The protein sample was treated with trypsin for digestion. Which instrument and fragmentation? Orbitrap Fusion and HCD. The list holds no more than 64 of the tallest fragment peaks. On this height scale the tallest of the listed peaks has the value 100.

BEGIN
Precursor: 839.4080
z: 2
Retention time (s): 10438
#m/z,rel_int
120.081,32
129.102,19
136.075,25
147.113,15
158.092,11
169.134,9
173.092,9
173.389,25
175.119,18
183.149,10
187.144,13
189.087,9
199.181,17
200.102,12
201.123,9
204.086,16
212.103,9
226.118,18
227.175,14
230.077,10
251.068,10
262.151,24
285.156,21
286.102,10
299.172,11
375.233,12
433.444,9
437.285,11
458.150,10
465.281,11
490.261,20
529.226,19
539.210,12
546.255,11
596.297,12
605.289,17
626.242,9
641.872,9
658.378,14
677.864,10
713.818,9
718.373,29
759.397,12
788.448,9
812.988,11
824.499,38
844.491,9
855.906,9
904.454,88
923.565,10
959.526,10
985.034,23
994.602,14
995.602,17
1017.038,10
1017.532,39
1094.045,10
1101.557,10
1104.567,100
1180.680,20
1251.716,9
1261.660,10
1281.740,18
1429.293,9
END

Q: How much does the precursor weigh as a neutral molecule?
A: The m/z less the proton mass (1.00728), all multiplied by 2, is 1676.801 Da.

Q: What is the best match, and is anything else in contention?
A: TSDNGVSIWLDDLSR
Est. probability: 99%
Other possibilities: none in contention

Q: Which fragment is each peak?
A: y1-NH3 at 158.092 | y1 at 175.119 | b2 at 189.087 | y2 at 262.151 | b3-H2O at 286.102 | y3 at 375.233 | b5-NH3 at 458.150 | y4 at 490.261 | y5 at 605.289 | y6 at 718.373 | y7 at 904.454 | y8 at 1017.532 | y9 at 1104.567

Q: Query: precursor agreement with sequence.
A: Expected m/z 839.4076; deviation +0.5 ppm.